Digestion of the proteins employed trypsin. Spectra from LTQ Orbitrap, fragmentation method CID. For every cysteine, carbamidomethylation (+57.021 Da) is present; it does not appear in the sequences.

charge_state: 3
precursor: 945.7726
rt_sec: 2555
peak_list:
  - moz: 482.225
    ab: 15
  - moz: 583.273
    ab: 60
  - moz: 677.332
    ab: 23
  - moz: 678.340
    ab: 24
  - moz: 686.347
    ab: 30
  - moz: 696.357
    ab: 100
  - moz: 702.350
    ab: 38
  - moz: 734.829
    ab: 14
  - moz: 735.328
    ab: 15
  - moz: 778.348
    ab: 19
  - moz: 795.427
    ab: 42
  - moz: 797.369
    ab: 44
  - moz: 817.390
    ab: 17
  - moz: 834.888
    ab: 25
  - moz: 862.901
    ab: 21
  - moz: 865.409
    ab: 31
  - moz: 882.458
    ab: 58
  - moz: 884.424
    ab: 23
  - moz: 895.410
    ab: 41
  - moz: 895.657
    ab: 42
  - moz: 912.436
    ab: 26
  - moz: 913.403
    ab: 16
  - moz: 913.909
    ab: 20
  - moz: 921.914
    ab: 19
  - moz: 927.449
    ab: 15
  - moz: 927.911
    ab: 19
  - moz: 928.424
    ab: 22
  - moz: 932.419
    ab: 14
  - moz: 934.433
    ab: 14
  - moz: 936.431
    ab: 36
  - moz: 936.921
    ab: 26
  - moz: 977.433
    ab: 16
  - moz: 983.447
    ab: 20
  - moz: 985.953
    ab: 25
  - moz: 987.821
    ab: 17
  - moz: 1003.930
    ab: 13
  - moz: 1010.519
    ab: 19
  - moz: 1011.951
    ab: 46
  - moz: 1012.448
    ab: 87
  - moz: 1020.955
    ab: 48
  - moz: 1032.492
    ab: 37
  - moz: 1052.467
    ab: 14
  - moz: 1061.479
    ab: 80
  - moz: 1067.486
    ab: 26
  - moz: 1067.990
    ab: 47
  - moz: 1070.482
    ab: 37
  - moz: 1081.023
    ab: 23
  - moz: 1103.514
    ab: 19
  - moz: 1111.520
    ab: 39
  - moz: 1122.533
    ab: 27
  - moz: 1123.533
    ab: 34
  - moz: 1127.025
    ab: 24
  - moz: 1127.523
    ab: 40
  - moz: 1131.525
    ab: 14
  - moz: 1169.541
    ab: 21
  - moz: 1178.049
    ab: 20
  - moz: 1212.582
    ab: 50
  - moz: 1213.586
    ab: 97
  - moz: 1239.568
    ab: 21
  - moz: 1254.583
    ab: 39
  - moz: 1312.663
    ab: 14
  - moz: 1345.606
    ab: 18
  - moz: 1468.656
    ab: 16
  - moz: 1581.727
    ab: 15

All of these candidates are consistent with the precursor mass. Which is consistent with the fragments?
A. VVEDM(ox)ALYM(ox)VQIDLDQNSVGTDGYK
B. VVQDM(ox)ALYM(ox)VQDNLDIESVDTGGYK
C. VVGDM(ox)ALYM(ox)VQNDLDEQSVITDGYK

C: VVGDM(ox)ALYM(ox)VQNDLDEQSVITDGYK. The b and y ions that match come to 4 for A, 0 for B and 18 for C.

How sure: high
Peak annotations: 696.357 -> y6; 1012.448 -> b9; 583.273 -> y5; 882.458 -> y8; 1067.990 -> y18^2 M+1; 795.427 -> y7; 1111.520 -> b10; 1254.583 -> y11; 702.350 -> b7; 1123.533 -> y10-NH3 M+1; 865.409 -> b8; 1122.533 -> y10-NH3; 912.436 -> y16^2; 1067.486 -> y18^2; 985.953 -> y17^2; 678.340 -> y6-H2O; 1239.568 -> b11; 862.901 -> y15^2; 1010.519 -> y9; 977.433 -> y17-NH3^2; 1468.656 -> b13; 482.225 -> y4; 1581.727 -> b14